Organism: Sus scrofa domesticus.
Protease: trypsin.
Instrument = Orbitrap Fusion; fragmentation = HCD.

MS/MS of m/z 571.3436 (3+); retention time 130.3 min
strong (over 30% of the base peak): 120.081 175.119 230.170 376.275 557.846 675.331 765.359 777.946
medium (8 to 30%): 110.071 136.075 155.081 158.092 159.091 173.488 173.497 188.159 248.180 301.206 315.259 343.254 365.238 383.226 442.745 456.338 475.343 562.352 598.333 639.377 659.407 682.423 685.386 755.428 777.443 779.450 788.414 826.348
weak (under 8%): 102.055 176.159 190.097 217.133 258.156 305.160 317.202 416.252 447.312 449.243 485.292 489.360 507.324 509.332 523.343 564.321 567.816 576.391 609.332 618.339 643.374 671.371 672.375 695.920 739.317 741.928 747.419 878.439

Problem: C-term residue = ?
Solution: Arginine [R].

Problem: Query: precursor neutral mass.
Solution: 1711.009 Da, calculated as (m/z − 1.00728) × 3.

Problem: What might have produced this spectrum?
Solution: [TMT6plex]-LLEGK[TMT6plex]DYIFR
ID confidence: 99%

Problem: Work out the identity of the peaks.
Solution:
imm. E: 102.055
imm. F: 120.081
imm. Y: 136.075
y1-17: 158.092
y1: 175.119
whole tag: 230.170
y2-17: 305.160
a1: 315.259
b1: 343.254
b2: 456.338
b6^2: 557.846
y7^2: 564.321
y4: 598.333
b7^2: 639.377
y9^2: 685.386
b8^2: 695.920